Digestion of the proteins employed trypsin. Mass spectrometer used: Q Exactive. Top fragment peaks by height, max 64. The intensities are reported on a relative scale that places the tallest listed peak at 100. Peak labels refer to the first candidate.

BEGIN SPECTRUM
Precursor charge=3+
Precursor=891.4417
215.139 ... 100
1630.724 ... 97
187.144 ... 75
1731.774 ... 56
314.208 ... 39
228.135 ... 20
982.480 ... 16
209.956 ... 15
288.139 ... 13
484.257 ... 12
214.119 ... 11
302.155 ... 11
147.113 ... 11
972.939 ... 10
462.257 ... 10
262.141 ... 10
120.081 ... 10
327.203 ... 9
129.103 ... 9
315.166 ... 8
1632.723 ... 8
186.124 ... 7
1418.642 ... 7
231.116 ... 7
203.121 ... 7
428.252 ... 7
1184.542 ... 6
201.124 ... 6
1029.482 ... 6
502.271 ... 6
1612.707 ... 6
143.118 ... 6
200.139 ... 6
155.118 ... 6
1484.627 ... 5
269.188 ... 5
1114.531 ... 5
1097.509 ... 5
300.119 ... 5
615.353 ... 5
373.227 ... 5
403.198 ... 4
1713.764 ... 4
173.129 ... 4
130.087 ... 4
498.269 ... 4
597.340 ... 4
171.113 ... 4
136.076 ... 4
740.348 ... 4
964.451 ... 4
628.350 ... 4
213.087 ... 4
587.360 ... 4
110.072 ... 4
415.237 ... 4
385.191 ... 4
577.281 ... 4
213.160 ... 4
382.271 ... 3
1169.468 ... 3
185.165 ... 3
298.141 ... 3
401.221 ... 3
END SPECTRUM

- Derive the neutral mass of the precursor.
  That works out to 2671.303 Da: (m/z − 1.00728) × 3.

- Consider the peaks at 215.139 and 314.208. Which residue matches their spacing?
  The gap is 99.069, which matches valine (V), residue mass 99.068.

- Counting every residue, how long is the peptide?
  Residues: 25.

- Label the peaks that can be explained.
  y1 = 147.11, y2 = 262.14, y4 = 462.26, y5 = 577.28, y6 = 740.35, y9 = 982.48, y10 = 1097.51, y11 = 1184.54, y13 = 1418.64, y15 = 1630.72, y16 = 1731.77, y18²⁺ = 972.94, y19²⁺ = 1029.48, y21²⁺ = 1114.53, b2 = 215.14, b3 = 314.21, b5 = 502.27, b6 = 615.35, y1-H2O = 129.10, y1-NH3 = 130.09, y15-H2O = 1612.71, y16-H2O = 1713.76, b5-H2O = 484.26, b6-H2O = 597.34, a2 = 187.14, a6 = 587.36, int. GI-CO = 143.12, int. GI = 171.11, int. VT-CO = 173.13, int. LV-CO = 185.17, int. GK = 186.12, int. LN-CO = 200.14, int. VT = 201.12, int. VM-CO = 203.12, int. PD = 213.09, int. LV = 213.16, int. NV = 214.12, int. LN = 228.14, int. VM = 231.12, int. VMG = 288.14, int. PDS = 300.12, int. MGI = 302.16, int. NVT = 315.17, int. LNV = 327.20, int. LVMG = 401.22, int. MGIL = 415.24, int. LNVT = 428.25, immonium F = 120.08, immonium Y = 136.08

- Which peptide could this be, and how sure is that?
  TLVMGILNVTPDSFSDGGKYDSLDK
Conf.: secure, 99%

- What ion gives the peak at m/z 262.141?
  That peak, m/z 262.141, is y2: the last 2 residues (DK), charge 1+.

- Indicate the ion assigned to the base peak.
  The peak at m/z 215.139 comes from b2, that is, the first 2 residues (TL), charge 1+.